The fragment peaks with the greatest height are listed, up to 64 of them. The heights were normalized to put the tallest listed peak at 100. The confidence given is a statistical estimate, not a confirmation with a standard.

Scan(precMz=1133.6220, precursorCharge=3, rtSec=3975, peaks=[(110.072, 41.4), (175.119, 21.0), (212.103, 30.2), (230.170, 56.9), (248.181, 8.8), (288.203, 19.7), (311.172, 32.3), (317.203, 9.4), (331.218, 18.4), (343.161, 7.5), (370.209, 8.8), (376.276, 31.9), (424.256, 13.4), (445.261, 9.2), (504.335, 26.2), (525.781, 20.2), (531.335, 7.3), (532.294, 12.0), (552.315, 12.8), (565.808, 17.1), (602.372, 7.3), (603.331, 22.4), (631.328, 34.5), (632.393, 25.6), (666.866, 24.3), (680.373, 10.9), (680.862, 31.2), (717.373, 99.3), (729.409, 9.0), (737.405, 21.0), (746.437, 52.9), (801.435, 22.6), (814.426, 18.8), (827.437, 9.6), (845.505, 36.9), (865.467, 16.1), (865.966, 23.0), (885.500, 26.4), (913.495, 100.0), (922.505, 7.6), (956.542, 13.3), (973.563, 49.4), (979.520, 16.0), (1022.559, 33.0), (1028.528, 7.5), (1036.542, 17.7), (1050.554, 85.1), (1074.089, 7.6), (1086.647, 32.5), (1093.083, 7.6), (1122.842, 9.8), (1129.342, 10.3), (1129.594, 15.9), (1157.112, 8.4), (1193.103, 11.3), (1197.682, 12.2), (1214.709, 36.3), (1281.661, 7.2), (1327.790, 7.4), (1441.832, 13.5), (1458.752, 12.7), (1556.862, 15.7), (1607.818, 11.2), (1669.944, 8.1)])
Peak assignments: 376.276 (y1 +K[+229.1629]), 504.335 (y2 +Q), 632.393 (y3 +Q), 746.437 (y4 +N), 845.505 (y5 +V), 973.563 (y6 +Q), 1086.647 (y7 +I), 1214.709 (y8 +Q), 1327.790 (y9 +I), 1441.832 (y10 +N), 1556.862 (y11 +D), 1669.944 (y12 +I), 317.203 (b1 +[+229.1629]-S), 445.261 (b2 +Q), 532.294 (b3 +S), 603.331 (b4 +A), 717.373 (b5 +N), 814.426 (b6 +P), 913.495 (b7 +V), 1050.554 (b8 +H), 525.781 (b8++), 631.328 (b10++ +PN), 680.862 (b11++ +V), 737.405 (b12++ +L), 801.435 (b13++ +Q), 865.467 (b14++ +Q), 979.520 (b16++ +ID), 1036.542 (b17++ +N), 1093.083 (b18++ +I), 1157.112 (b19++ +Q), 729.409 (y4-NH3), 956.542 (y6-NH3), 1197.682 (y8-NH3), 1129.594 (b9-H2O), 885.500 (a7), 1022.559 (a8), 212.103 (internal NP), 311.172 (internal NPV), 343.161 (internal IDN), 370.209 (internal LQQ), 424.256 (internal PNVL), 552.315 (internal PNVLQ), 680.373 (internal PNVLQQ), 110.072 (H immonium), 230.170 (intact tag), 865.966 (b14++ 13C)
Top hit: [+229.1629]-SQSANPVHPNVLQQIDNIQIQVNQQK[+229.1629]
Reliability: 99%
Mods: a TMT 6/10/11-plex tag on the N-terminus and a TMT 6/10/11-plex tag on K26
Chemical formula: C141[13C]8H246N42[15N]2O46
Monoisotopic mass: 3397.8472 Da
Precursor error: -0.9 ppm
Bond coverage: 24 of 25
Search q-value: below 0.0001
Neutral mass: 3397.844 Da
Order taken from the database: P9-N10

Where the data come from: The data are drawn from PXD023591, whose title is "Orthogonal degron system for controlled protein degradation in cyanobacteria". Derived from Synechococcus elongatus PCC 7942 = FACHB-805. Conditions of this sample: strain: PCC 7942; method: TMT labelling, nanoLC-MS/MS Q Exactive HF-X, HCD DDA; mixed conditions: uninduced, 2 h induced, 4 h induced degron system (3 replicates each). Cleavage enzyme: trypsin.